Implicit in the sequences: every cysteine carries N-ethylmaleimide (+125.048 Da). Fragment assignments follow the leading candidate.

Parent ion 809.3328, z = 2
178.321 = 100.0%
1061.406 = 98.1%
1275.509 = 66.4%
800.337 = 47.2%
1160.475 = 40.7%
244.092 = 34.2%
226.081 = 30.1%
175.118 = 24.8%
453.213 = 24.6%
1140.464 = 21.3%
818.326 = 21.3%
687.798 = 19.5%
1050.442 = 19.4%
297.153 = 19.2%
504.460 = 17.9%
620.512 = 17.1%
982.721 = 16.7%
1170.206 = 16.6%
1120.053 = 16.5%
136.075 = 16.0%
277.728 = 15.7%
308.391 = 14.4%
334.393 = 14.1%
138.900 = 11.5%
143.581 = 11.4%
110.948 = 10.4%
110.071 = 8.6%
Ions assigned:
m/z 175.118: y1 +R
m/z 453.213: y3 +YD
m/z 818.326: y5 +CH
m/z 1061.406: y7 +NE
m/z 1160.475: y8 +V
m/z 1275.509: y9 +D
m/z 687.798: y10^2+ +V
m/z 244.092: b2 +EN
m/z 800.337: b7
m/z 226.081: b2-H2O
m/z 110.071: imm. H
m/z 136.075: imm. Y
Rank 1: ENVDVNECHYDR - firm
Mods: only the fixed ones; Formula: C66H96N20O26S; Monoisotopic mass: 1616.6525 Da; Error: -0.9 ppm; Explained intensity: 57%; Bond coverage: 7 of 11; Cleavage: one end was not made by the enzyme; Order taken from the database: E1-N2, N6-E7, C8-H9, Y10-D11

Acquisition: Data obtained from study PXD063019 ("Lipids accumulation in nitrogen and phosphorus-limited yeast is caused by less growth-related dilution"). The study's record names Yarrowia lipolytica and Rhodotorula toruloides. Recorded for this sample: strain: IFO0880; material: cells; method: label-free data-dependent acquisition, Orbitrap Fusion Lumos. enzyme=trypsin. Peptides were fragmented with HCD.